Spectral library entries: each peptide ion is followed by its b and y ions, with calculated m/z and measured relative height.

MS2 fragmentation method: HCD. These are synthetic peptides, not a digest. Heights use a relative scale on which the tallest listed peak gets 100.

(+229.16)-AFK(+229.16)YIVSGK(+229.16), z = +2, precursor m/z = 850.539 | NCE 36
301.2073 29 b1
376.2757 100 y1
433.2972 29 y2
448.2757 25 b2
520.3292 61 y3
619.3976 45 y4
700.4393 41 y8^2
732.4817 30 y5
805.5336 46 b3
895.5450 36 y6
968.5970 50 b4
1081.6810 43 b5
1180.7494 34 b6
1267.7815 19 b7
1399.8713 22 y8

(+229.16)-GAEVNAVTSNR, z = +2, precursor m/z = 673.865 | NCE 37
175.1190 65 y1
287.1917 25 b1
289.1619 10 y2
358.2288 24 b2
376.1939 11 y3
477.2416 18 y4
487.2714 78 b3
576.3100 10 y5
586.3398 39 b4
647.3471 16 y6
700.3827 69 b5
761.3900 24 y7
771.4199 100 b6
860.4584 34 y8
870.4882 50 b7
971.5359 16 b8
989.5010 15 y9
1058.5680 5 b9
1060.5382 14 y10

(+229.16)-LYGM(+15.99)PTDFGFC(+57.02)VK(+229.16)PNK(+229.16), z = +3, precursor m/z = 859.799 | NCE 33
343.2543 49 b1
376.2757 28 y1
472.8183 16 y4^2
490.3187 4 y2
506.3176 26 b2
522.3525 11 y5^2
563.3391 13 b3
587.3714 100 y3
602.3679 13 y6^2
675.9020 8 y7^2
704.4128 12 y8^2
710.3745 20 b4
777.9470 65 y9^2
835.4604 12 y10^2
934.5107 42 y12^2
944.6293 14 y4
996.0122 18 b13^2
1023.5018 15 b7
1036.5391 5 y14^2
1043.6978 3 y5
1118.0708 7 y15^2

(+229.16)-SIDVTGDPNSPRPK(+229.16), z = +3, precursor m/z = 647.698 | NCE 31
317.2022 1 b1
363.7448 1 y4^2
430.2863 1 b2
473.3285 3 y2
512.8087 100 y7^2
545.3132 6 b3
644.3817 1 b4
698.8909 5 y11^2
756.4044 1 y12^2
812.9464 1 y13^2
917.4777 43 b7

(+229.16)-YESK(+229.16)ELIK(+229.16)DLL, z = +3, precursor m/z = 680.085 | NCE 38
393.2336 47 b1
483.7867 27 b4^2
522.2761 60 b2
548.3080 100 b5^2
604.8500 73 b6^2
609.3082 13 b3
661.3920 73 b7^2
715.4733 20 y8^2
717.4708 53 y4
758.9894 60 y9^2
823.5107 40 y10^2
830.5549 40 y5
1072.6815 13 y7
1095.6086 7 b5
1208.6927 13 b6

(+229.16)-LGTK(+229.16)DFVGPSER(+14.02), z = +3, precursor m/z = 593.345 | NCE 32
189.1346 45 y1
318.1772 2 y2
343.2543 12 b1
400.2757 2 b2
429.7943 7 b4^2
487.3078 100 b5^2
501.3234 2 b3
502.2620 4 y4
559.2834 16 y5
560.8420 28 b6^2
610.3762 35 b7^2
638.8869 28 b8^2
658.3519 8 y6
689.8801 3 y10^2
718.3907 27 y11^2
730.9293 9 b10^2
795.4506 36 b11^2
805.4203 31 y7
920.4472 2 y8

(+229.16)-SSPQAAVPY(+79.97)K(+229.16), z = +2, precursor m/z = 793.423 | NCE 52
317.2022 100 b1
376.2757 40 y1
404.2343 93 b2
501.2870 4 b3
619.3054 10 y2
629.3456 84 b4
700.3827 64 b5
716.3582 40 y3
771.4199 21 b6
815.4266 4 y4
870.4882 2 b7

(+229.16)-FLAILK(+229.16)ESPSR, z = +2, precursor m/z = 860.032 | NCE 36
175.1190 34 y1
262.1510 4 y2
359.2037 29 y3
377.2386 100 b1
446.2358 90 y4
490.3227 63 b2
523.3138 9 y7^2
561.3598 79 b3
572.8965 9 b6^2
575.2784 16 y5
579.8558 6 y8^2
615.3744 8 y9^2
637.4178 19 b7^2
671.9164 14 y10^2
674.4438 51 b4
680.9338 20 b8^2
772.9763 21 b10^2
787.5280 26 b5
932.5363 28 y6
1045.6204 55 y7
1144.7858 20 b6
1158.7043 49 y8
1229.7415 87 y9
1273.8284 47 b7
1342.8256 79 y10
1360.8605 12 b8
1544.9452 27 b10